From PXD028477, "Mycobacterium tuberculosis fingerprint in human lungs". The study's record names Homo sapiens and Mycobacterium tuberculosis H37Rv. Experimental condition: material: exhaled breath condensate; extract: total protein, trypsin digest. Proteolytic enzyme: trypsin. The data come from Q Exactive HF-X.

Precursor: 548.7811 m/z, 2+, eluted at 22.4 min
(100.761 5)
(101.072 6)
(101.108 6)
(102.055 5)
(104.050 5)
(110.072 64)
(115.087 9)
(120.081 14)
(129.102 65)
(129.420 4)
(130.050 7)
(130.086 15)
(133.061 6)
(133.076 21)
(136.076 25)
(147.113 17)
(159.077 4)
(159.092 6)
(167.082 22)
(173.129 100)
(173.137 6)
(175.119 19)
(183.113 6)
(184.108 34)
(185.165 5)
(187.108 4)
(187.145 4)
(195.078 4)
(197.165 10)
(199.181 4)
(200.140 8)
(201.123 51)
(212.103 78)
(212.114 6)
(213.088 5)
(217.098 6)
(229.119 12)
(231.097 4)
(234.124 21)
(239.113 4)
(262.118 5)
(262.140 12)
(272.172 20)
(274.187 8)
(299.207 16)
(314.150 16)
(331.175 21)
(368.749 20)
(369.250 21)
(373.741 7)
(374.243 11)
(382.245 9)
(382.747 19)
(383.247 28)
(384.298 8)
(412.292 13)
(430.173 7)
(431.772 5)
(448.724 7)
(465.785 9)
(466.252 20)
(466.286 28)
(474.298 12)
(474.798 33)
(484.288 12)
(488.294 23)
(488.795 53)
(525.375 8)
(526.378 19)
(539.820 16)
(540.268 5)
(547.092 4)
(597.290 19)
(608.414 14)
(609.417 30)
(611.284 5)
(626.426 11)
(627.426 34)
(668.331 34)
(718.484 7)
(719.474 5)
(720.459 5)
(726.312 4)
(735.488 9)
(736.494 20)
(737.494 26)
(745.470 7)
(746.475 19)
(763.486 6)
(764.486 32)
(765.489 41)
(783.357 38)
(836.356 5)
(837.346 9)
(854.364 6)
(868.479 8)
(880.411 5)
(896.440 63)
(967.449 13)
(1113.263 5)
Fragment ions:
- 175.12: y(1) +R
- 272.17: y(2) +P
- 466.25: y(4) +GH
- 597.29: y(5) +M
- 668.33: y(6) +A
- 783.36: y(7) +D
- 896.44: y(8) +L
- 448.72: y(8)++
- 201.12: b(2) +TV
- 183.11: b(2)-H2O
- 173.13: a(2)
- 540.27: parent-NH3++
- 110.07: immonium H
Ranking:
* TVLDAMGHPR	near certain
Modifications: none
Theoretical neutral mass: 1095.5495 Da
Precursor error: -1.7 ppm
Intensity explained: 27%
Bonds covered: 7 of 9
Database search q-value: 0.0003
Protein: Putative L-lactate dehydrogenase (lldD, P9WND5)
Species: Mycobacterium tuberculosis
Measured neutral mass: 1095.548 Da